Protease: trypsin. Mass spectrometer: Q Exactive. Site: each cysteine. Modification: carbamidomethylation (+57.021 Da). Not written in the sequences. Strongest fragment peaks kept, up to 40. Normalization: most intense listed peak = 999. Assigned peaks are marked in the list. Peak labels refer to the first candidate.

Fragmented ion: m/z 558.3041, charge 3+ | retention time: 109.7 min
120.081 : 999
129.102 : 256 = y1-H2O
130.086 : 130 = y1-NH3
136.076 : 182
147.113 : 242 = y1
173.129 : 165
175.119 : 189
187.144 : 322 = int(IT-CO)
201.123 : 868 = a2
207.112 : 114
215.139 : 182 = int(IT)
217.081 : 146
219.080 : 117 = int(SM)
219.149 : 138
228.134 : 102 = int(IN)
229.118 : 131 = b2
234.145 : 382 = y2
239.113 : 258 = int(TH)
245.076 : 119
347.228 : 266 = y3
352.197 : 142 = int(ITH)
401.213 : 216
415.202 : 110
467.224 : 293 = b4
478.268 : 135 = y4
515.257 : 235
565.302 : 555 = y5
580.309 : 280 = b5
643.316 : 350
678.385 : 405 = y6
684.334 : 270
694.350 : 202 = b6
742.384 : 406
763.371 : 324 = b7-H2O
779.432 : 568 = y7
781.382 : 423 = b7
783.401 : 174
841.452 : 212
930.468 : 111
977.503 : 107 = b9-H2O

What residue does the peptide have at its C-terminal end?
Lysine, i.e. K.

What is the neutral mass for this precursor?
The m/z less the proton mass (1.00728), all multiplied by 3, is 1671.890 Da.

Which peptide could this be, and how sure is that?
1. DITHINSLTLSMLSK (prob. 99%)